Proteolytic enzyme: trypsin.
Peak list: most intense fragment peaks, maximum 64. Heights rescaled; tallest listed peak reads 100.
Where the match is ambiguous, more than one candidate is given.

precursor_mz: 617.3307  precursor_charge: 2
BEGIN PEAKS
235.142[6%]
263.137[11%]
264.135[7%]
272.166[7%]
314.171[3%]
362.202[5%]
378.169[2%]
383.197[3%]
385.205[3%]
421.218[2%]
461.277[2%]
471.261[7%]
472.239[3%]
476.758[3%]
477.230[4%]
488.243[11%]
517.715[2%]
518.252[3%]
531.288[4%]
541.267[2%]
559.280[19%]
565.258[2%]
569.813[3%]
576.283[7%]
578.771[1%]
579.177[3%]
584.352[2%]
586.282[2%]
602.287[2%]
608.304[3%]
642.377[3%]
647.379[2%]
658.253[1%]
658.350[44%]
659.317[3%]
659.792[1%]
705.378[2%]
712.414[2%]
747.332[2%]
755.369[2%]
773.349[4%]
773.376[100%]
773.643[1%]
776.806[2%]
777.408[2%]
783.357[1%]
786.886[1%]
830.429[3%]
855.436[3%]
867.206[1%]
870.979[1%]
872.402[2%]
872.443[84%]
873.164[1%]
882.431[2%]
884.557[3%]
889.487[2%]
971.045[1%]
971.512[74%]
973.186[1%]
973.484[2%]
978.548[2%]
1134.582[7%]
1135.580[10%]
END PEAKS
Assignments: y7 (773.38), y8 (872.44), y9 (971.51), y6 (658.35), y5 (559.28), y4 (488.24), b2 (263.14), y10+i (1135.58), y10 (1134.58), a2 (235.14), b3 (362.20), int(YVVD) (477.23), int(VDVA) (385.21), int(VVD) (314.17), y3-18 (383.20), y5-18 (541.27), y7-18 (755.37), b4 (461.28)
Potential peptides:
1) VYVVDVASEPR [0.99]
Elemental formula: C55H88N14O18
Backbone bonds with an ion: 7 of 10
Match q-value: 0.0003
Measured neutral mass: 1232.647 Da
Order not fixed by the main ion series: S8-R11